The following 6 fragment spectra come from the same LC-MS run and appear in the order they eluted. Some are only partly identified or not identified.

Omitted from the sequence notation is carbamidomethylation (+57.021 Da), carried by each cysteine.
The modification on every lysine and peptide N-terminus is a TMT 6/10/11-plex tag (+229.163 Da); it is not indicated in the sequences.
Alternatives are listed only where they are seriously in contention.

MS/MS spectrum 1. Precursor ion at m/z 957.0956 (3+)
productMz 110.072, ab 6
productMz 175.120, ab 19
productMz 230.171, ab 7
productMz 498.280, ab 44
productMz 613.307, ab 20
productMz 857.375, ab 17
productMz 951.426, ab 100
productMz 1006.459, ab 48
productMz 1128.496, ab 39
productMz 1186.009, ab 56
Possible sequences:
- ERELEECQRNHEGDEDDSHVR with an M+1 precursor (low)
Assignments:
productMz 110.072, ab 6, assignment Imm-H
productMz 175.120, ab 19, assignment y(1)
productMz 230.171, ab 7, assignment cleaved tag
productMz 498.280, ab 44, assignment y(4)
productMz 613.307, ab 20, assignment y(5)
productMz 857.375, ab 17, assignment y(7)
productMz 951.426, ab 100, assignment ?
productMz 1006.459, ab 48, assignment b(14)^2
productMz 1128.496, ab 39, assignment b(16)^2
productMz 1186.009, ab 56, assignment b(17)^2

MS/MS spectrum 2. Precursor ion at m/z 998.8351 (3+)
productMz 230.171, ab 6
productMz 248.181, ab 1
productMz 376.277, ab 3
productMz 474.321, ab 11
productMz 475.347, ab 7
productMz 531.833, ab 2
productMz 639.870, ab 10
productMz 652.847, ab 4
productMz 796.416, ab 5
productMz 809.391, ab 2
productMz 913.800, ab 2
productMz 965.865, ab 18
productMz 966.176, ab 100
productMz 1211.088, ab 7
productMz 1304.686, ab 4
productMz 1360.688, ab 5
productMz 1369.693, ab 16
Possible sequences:
- SGKNSQEDS[Phospho]EDSEDKDVK with an M+1 precursor (fairly high)
Elemental formula: C109[13C]16H206N27[15N]4O50P | Calculated monoisotopic mass: 2992.4686 Da | Explained intensity: 31%
Assignments:
productMz 230.171, ab 6, assignment cleaved tag
productMz 248.181, ab 1, assignment ?
productMz 376.277, ab 3, assignment y(1)
productMz 474.321, ab 11, assignment y(4)^2
productMz 475.347, ab 7, assignment y(2)
productMz 531.833, ab 2, assignment y(5)^2
productMz 639.870, ab 10, assignment y(7)^2
productMz 652.847, ab 4, assignment b(8)^2
productMz 796.416, ab 5, assignment y(10)-98^2
productMz 809.391, ab 2, assignment b(11)-98^2
productMz 913.800, ab 2, assignment ?
productMz 965.865, ab 18, assignment ?
productMz 966.176, ab 100, assignment ?
productMz 1211.088, ab 7, assignment b(16)-98^2
productMz 1304.686, ab 4, assignment b(8)
productMz 1360.688, ab 5, assignment ?
productMz 1369.693, ab 16, assignment ?

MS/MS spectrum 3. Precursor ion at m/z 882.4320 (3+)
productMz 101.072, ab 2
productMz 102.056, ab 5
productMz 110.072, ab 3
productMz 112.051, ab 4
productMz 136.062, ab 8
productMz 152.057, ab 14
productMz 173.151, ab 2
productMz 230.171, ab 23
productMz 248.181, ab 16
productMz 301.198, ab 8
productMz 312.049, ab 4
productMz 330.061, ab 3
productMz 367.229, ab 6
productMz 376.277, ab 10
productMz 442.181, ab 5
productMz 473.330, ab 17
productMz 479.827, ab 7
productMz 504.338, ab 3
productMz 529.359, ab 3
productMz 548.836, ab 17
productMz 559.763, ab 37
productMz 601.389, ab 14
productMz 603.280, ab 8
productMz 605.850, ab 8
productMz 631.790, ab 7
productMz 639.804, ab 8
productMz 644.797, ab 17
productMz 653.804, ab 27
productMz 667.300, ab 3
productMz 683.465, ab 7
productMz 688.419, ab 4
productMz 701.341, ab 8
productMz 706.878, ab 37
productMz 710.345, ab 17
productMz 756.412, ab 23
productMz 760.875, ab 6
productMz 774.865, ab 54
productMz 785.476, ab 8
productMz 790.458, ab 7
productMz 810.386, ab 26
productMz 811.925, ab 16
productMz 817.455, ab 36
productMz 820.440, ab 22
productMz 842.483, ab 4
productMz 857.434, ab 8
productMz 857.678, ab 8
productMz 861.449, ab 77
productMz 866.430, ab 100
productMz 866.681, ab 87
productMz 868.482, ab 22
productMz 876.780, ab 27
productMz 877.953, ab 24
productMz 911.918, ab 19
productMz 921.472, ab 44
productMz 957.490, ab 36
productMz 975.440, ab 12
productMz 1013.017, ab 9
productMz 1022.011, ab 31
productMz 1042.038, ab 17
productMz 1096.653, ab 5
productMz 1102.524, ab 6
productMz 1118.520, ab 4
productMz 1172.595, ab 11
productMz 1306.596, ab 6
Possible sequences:
- LSVSSNDTQESGNSS[Phospho]GPSPGAK with an M+1 precursor (very low)
- LSVSSNDT[Phospho]QESGNSSGPSPGAK with an M+1 precursor (very low)
- LSVSSNDTQESGNS[Phospho]SGPSPGAK with an M+1 precursor (very low)
- LSVSSNDTQES[Phospho]GNSSGPSPGAK with an M+1 precursor (very low)
Assignments (top candidate):
productMz 101.072, ab 2, assignment Imm-Q
productMz 102.056, ab 5, assignment Imm-E
productMz 110.072, ab 3, assignment ?
productMz 112.051, ab 4, assignment ?
productMz 136.062, ab 8, assignment ?
productMz 152.057, ab 14, assignment ?
productMz 173.151, ab 2, assignment ?
productMz 230.171, ab 23, assignment cleaved tag
productMz 248.181, ab 16, assignment ?
productMz 301.198, ab 8, assignment y(4)^2
productMz 312.049, ab 4, assignment ?
productMz 330.061, ab 3, assignment ?
productMz 367.229, ab 6, assignment ?
productMz 376.277, ab 10, assignment y(1)
productMz 442.181, ab 5, assignment ?
productMz 473.330, ab 17, assignment ?
productMz 479.827, ab 7, assignment ?
productMz 504.338, ab 3, assignment y(3)
productMz 529.359, ab 3, assignment b(3)
productMz 548.836, ab 17, assignment ?
productMz 559.763, ab 37, assignment ?
productMz 601.389, ab 14, assignment y(4)
productMz 603.280, ab 8, assignment ?
productMz 605.850, ab 8, assignment ?
productMz 631.790, ab 7, assignment ?
productMz 639.804, ab 8, assignment ?
productMz 644.797, ab 17, assignment ?
productMz 653.804, ab 27, assignment ?
productMz 667.300, ab 3, assignment ?
productMz 683.465, ab 7, assignment ?
productMz 688.419, ab 4, assignment y(5)
productMz 701.341, ab 8, assignment ?
productMz 706.878, ab 37, assignment ?
productMz 710.345, ab 17, assignment ?
productMz 756.412, ab 23, assignment ?
productMz 760.875, ab 6, assignment ?
productMz 774.865, ab 54, assignment ?
productMz 785.476, ab 8, assignment y(6)
productMz 790.458, ab 7, assignment ?
productMz 810.386, ab 26, assignment ?
productMz 811.925, ab 16, assignment ?
productMz 817.455, ab 36, assignment b(6)
productMz 820.440, ab 22, assignment ?
productMz 842.483, ab 4, assignment y(7)
productMz 857.434, ab 8, assignment ?
productMz 857.678, ab 8, assignment ?
productMz 861.449, ab 77, assignment ?
productMz 866.430, ab 100, assignment ?
productMz 866.681, ab 87, assignment ?
productMz 868.482, ab 22, assignment ?
productMz 876.780, ab 27, assignment ?
productMz 877.953, ab 24, assignment ?
productMz 911.918, ab 19, assignment ?
productMz 921.472, ab 44, assignment ?
productMz 957.490, ab 36, assignment ?
productMz 975.440, ab 12, assignment ?
productMz 1013.017, ab 9, assignment ?
productMz 1022.011, ab 31, assignment ?
productMz 1042.038, ab 17, assignment ?
productMz 1096.653, ab 5, assignment ?
productMz 1102.524, ab 6, assignment y(21)-98^2
productMz 1118.520, ab 4, assignment ?
productMz 1172.595, ab 11, assignment ?
productMz 1306.596, ab 6, assignment ?

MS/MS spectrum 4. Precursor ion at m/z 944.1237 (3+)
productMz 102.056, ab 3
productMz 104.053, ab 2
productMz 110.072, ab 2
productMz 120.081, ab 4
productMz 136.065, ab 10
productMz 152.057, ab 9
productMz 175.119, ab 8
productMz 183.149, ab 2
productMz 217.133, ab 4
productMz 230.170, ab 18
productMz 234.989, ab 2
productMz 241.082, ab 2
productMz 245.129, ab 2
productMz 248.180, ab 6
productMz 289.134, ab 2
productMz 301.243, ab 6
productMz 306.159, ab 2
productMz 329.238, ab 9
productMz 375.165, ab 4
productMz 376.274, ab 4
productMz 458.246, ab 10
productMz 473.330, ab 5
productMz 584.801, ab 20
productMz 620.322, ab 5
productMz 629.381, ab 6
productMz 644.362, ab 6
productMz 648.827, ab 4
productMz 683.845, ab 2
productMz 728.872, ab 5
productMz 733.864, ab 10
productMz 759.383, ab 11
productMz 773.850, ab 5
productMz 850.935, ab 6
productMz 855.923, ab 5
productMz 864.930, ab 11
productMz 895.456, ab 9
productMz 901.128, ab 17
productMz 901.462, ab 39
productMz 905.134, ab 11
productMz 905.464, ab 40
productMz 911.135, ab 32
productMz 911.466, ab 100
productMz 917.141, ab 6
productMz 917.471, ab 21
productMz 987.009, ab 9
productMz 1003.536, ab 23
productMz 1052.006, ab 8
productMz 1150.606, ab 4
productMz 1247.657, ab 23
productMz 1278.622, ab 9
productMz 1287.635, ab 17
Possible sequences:
- VWEDRPSS[Phospho]AGSTPFPYNPLIMR with an M+1 precursor (medium)
- VWEDRPS[Phospho]SAGSTPFPYNPLIMR with an M+1 precursor (very low)
Assignments (top candidate):
productMz 102.056, ab 3, assignment Imm-E
productMz 104.053, ab 2, assignment Imm-M
productMz 110.072, ab 2, assignment ?
productMz 120.081, ab 4, assignment Imm-F
productMz 136.065, ab 10, assignment ?
productMz 152.057, ab 9, assignment ?
productMz 175.119, ab 8, assignment y(1)
productMz 183.149, ab 2, assignment ?
productMz 217.133, ab 4, assignment ?
productMz 230.170, ab 18, assignment cleaved tag
productMz 234.989, ab 2, assignment ?
productMz 241.082, ab 2, assignment ?
productMz 245.129, ab 2, assignment ?
productMz 248.180, ab 6, assignment ?
productMz 289.134, ab 2, assignment y(2)-17
productMz 301.243, ab 6, assignment a(1)
productMz 306.159, ab 2, assignment y(2)
productMz 329.238, ab 9, assignment b(1)
productMz 375.165, ab 4, assignment int. PYN
productMz 376.274, ab 4, assignment ?
productMz 458.246, ab 10, assignment b(5)^2
productMz 473.330, ab 5, assignment ?
productMz 584.801, ab 20, assignment b(8)-98^2
productMz 620.322, ab 5, assignment b(9)-98^2
productMz 629.381, ab 6, assignment y(5)
productMz 644.362, ab 6, assignment b(3)
productMz 648.827, ab 4, assignment b(10)-98^2
productMz 683.845, ab 2, assignment ?
productMz 728.872, ab 5, assignment ?
productMz 733.864, ab 10, assignment ?
productMz 759.383, ab 11, assignment b(4)
productMz 773.850, ab 5, assignment ?
productMz 850.935, ab 6, assignment ?
productMz 855.923, ab 5, assignment ?
productMz 864.930, ab 11, assignment b(14)-98^2
productMz 895.456, ab 9, assignment ?
productMz 901.128, ab 17, assignment ?
productMz 901.462, ab 39, assignment ?
productMz 905.134, ab 11, assignment ?
productMz 905.464, ab 40, assignment ?
productMz 911.135, ab 32, assignment prec-98^3
productMz 911.466, ab 100, assignment prec-98^3 isotope
productMz 917.141, ab 6, assignment ?
productMz 917.471, ab 21, assignment ?
productMz 987.009, ab 9, assignment y(18)-98^2
productMz 1003.536, ab 23, assignment y(8)
productMz 1052.006, ab 8, assignment b(17)-98^2
productMz 1150.606, ab 4, assignment y(9)
productMz 1247.657, ab 23, assignment y(10)
productMz 1278.622, ab 9, assignment ?
productMz 1287.635, ab 17, assignment ?

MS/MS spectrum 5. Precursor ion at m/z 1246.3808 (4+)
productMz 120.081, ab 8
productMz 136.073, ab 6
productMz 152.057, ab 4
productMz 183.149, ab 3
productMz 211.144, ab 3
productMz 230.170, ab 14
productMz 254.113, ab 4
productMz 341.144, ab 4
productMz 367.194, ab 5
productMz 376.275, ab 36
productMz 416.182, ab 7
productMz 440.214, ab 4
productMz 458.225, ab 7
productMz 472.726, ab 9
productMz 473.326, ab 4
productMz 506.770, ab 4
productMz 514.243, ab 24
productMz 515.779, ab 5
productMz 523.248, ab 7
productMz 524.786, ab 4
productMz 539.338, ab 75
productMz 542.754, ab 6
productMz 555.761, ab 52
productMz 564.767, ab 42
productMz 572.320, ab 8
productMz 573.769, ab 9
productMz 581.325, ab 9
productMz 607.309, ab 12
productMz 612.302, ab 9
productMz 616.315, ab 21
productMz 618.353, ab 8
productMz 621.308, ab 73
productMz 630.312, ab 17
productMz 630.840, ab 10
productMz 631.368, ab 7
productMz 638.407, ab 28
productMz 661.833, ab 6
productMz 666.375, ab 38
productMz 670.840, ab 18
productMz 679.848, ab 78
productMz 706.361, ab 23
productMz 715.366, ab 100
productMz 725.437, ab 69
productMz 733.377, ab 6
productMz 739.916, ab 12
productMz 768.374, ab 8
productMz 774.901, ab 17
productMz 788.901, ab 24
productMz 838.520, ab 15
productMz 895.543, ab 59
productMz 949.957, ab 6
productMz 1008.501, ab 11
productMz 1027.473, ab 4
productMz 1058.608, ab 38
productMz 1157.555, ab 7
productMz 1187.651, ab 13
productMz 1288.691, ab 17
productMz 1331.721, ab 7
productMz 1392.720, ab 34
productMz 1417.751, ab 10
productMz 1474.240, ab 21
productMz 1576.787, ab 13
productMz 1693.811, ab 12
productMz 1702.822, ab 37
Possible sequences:
- RYS[Phospho]DLTTLVAFPSSSVYPTKDEENNPLETEYGLSVYK with an M+2 precursor (high)
Elemental formula: C213[13C]12H347N47[15N]3O74P | Calculated monoisotopic mass: 4979.4978 Da | Explained intensity: 80%
Assignments:
productMz 120.081, ab 8, assignment Imm-F
productMz 136.073, ab 6, assignment Imm-Y
productMz 152.057, ab 4, assignment ?
productMz 183.149, ab 3, assignment int. PL-28
productMz 211.144, ab 3, assignment int. PL
productMz 230.170, ab 14, assignment cleaved tag
productMz 254.113, ab 4, assignment ?
productMz 341.144, ab 4, assignment ?
productMz 367.194, ab 5, assignment b(4)-98^2
productMz 376.275, ab 36, assignment y(1)
productMz 416.182, ab 7, assignment b(4)^2
productMz 440.214, ab 4, assignment ?
productMz 458.225, ab 7, assignment int. PSSSV
productMz 472.726, ab 9, assignment b(5)^2
productMz 473.326, ab 4, assignment ?
productMz 506.770, ab 4, assignment ?
productMz 514.243, ab 24, assignment b(6)-18^2
productMz 515.779, ab 5, assignment ?
productMz 523.248, ab 7, assignment b(6)^2
productMz 524.786, ab 4, assignment b(7)-98^2
productMz 539.338, ab 75, assignment y(2)
productMz 542.754, ab 6, assignment ?
productMz 555.761, ab 52, assignment ?
productMz 564.767, ab 42, assignment b(7)-18^2
productMz 572.320, ab 8, assignment ?
productMz 573.769, ab 9, assignment b(7)^2
productMz 581.325, ab 9, assignment b(8)-98^2
productMz 607.309, ab 12, assignment ?
productMz 612.302, ab 9, assignment ?
productMz 616.315, ab 21, assignment ?
productMz 618.353, ab 8, assignment b(3)-98
productMz 621.308, ab 73, assignment b(8)-18^2
productMz 630.312, ab 17, assignment b(8)^2
productMz 630.840, ab 10, assignment ?
productMz 631.368, ab 7, assignment ?
productMz 638.407, ab 28, assignment y(3)
productMz 661.833, ab 6, assignment ?
productMz 666.375, ab 38, assignment b(10)-98^2
productMz 670.840, ab 18, assignment b(9)-18^2
productMz 679.848, ab 78, assignment b(9)^2
productMz 706.361, ab 23, assignment b(10)-18^2
productMz 715.366, ab 100, assignment b(10)^2
productMz 725.437, ab 69, assignment y(4)
productMz 733.377, ab 6, assignment b(4)-98
productMz 739.916, ab 12, assignment b(11)-98^2
productMz 768.374, ab 8, assignment ?
productMz 774.901, ab 17, assignment ?
productMz 788.901, ab 24, assignment b(11)^2
productMz 838.520, ab 15, assignment y(5)
productMz 895.543, ab 59, assignment y(6)
productMz 949.957, ab 6, assignment ?
productMz 1008.501, ab 11, assignment b(16)-18^2
productMz 1027.473, ab 4, assignment b(6)-18
productMz 1058.608, ab 38, assignment y(7)
productMz 1157.555, ab 7, assignment ?
productMz 1187.651, ab 13, assignment y(8)
productMz 1288.691, ab 17, assignment y(9)
productMz 1331.721, ab 7, assignment ?
productMz 1392.720, ab 34, assignment y(20)^2
productMz 1417.751, ab 10, assignment y(10)
productMz 1474.240, ab 21, assignment y(21)^2
productMz 1576.787, ab 13, assignment b(11)
productMz 1693.811, ab 12, assignment ?
productMz 1702.822, ab 37, assignment ?

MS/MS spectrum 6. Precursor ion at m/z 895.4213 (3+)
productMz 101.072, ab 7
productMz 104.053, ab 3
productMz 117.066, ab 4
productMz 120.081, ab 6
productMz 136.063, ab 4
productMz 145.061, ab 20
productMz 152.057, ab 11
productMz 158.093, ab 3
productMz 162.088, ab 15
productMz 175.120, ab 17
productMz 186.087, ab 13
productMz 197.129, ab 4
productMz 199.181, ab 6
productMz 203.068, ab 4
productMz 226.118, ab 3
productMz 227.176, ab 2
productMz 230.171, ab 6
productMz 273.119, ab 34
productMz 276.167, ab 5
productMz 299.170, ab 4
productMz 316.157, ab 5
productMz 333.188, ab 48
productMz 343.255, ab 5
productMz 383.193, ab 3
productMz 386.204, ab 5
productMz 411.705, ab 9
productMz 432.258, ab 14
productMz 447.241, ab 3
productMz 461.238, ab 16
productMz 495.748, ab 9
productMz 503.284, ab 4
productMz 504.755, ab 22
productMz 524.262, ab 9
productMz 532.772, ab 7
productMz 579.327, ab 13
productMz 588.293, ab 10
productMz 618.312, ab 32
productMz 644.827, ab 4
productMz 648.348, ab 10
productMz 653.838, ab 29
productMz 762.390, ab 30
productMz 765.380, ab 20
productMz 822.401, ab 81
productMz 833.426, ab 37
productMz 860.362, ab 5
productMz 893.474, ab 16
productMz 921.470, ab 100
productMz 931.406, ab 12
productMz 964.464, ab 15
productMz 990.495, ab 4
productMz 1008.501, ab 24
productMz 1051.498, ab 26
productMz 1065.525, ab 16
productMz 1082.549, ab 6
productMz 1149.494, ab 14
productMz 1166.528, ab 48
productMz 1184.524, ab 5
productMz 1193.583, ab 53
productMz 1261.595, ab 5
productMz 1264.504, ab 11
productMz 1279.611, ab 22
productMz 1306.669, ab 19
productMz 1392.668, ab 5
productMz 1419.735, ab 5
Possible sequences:
- LCDFGVSGQLIDSMANS[Phospho]FVGTR with an M+1 precursor (high)
Elemental formula: C109[13C]4H181N29[15N]O39PS2 | Calculated monoisotopic mass: 2682.2386 Da | Explained intensity: 80%
Assignments:
productMz 101.072, ab 7, assignment Imm-Q
productMz 104.053, ab 3, assignment Imm-M
productMz 117.066, ab 4, assignment int. SG-28
productMz 120.081, ab 6, assignment Imm-F
productMz 136.063, ab 4, assignment ?
productMz 145.061, ab 20, assignment int. SG
productMz 152.057, ab 11, assignment ?
productMz 158.093, ab 3, assignment y(1)-17
productMz 162.088, ab 15, assignment ?
productMz 175.120, ab 17, assignment y(1)
productMz 186.087, ab 13, assignment int. GQ
productMz 197.129, ab 4, assignment ?
productMz 199.181, ab 6, assignment int. LI-28
productMz 203.068, ab 4, assignment int. DS
productMz 226.118, ab 3, assignment ?
productMz 227.176, ab 2, assignment int. LI
productMz 230.171, ab 6, assignment cleaved tag
productMz 273.119, ab 34, assignment int. SGQ
productMz 276.167, ab 5, assignment y(2)
productMz 299.170, ab 4, assignment int. GQL
productMz 316.157, ab 5, assignment ?
productMz 333.188, ab 48, assignment y(3)
productMz 343.255, ab 5, assignment b(1)
productMz 383.193, ab 3, assignment ?
productMz 386.204, ab 5, assignment int. SGQL
productMz 411.705, ab 9, assignment ?
productMz 432.258, ab 14, assignment y(4)
productMz 447.241, ab 3, assignment ?
productMz 461.238, ab 16, assignment ?
productMz 495.748, ab 9, assignment ?
productMz 503.284, ab 4, assignment b(2)
productMz 504.755, ab 22, assignment ?
productMz 524.262, ab 9, assignment ?
productMz 532.772, ab 7, assignment ?
productMz 579.327, ab 13, assignment y(5)
productMz 588.293, ab 10, assignment ?
productMz 618.312, ab 32, assignment b(3)
productMz 644.827, ab 4, assignment ?
productMz 648.348, ab 10, assignment y(6)-98
productMz 653.838, ab 29, assignment ?
productMz 762.390, ab 30, assignment y(7)-98
productMz 765.380, ab 20, assignment b(4)
productMz 822.401, ab 81, assignment b(5)
productMz 833.426, ab 37, assignment y(8)-98
productMz 860.362, ab 5, assignment y(7)
productMz 893.474, ab 16, assignment a(6)
productMz 921.470, ab 100, assignment b(6)
productMz 931.406, ab 12, assignment y(8)
productMz 964.464, ab 15, assignment y(9)-98
productMz 990.495, ab 4, assignment b(7)-18
productMz 1008.501, ab 24, assignment b(7)
productMz 1051.498, ab 26, assignment y(10)-98
productMz 1065.525, ab 16, assignment b(8)
productMz 1082.549, ab 6, assignment ?
productMz 1149.494, ab 14, assignment ?
productMz 1166.528, ab 48, assignment y(11)-98
productMz 1184.524, ab 5, assignment ?
productMz 1193.583, ab 53, assignment b(9)
productMz 1261.595, ab 5, assignment ?
productMz 1264.504, ab 11, assignment y(11)
productMz 1279.611, ab 22, assignment y(12)-98
productMz 1306.669, ab 19, assignment b(10)
productMz 1392.668, ab 5, assignment ?
productMz 1419.735, ab 5, assignment ?

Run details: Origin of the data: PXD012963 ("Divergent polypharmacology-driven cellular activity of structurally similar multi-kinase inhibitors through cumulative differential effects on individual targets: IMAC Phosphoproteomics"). Sample: Homo sapiens. The peptides come from proteins digested with trypsin. Acquired on Q Exactive.